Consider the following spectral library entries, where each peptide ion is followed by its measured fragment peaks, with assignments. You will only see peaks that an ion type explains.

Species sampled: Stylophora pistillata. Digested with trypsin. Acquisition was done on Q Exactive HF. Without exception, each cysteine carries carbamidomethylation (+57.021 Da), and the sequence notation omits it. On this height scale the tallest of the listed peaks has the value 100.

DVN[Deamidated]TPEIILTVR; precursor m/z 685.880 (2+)
171.11 2 TP-28 internal
173.13 2 TV-28 internal
175.12 11 y1
187.11 52 a2
189.09 6 N[Deamidated]T-28 internal
199.07 2 N[Deamidated]T-18 internal
199.11 3 TP internal
201.12 2 TV internal
215.10 20 b2
217.08 12 N[Deamidated]T internal
227.10 6 PE internal
274.19 2 y2
330.13 11 b3
340.19 5 PEI internal
375.23 4 y3
431.18 6 b4
470.80 14 y8^2
488.32 9 y4
521.32 3 y9^2
569.83 5 y10-18^2
601.40 14 y5
714.49 15 y6
843.53 10 y7
940.58 100 y8
1041.63 12 y9
1138.64 4 y10-18
1156.66 26 y10
ID confidence: confident, 99%

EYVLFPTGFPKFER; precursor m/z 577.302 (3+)
120.08 41 imm F
136.08 24 imm Y
175.12 23 y1
185.17 16 VL-28 internal
213.16 11 VL internal
233.16 12 LF-28 internal
261.16 10 LF internal
265.12 48 a2
293.11 16 b2
374.17 17 b3-18
392.18 8 b3
491.26 12 y8^2
539.79 100 y9^2
613.32 30 y10^2
676.38 34 y5
880.47 24 y7
981.51 22 y8
1078.57 32 y9
ID confidence: confident, 99%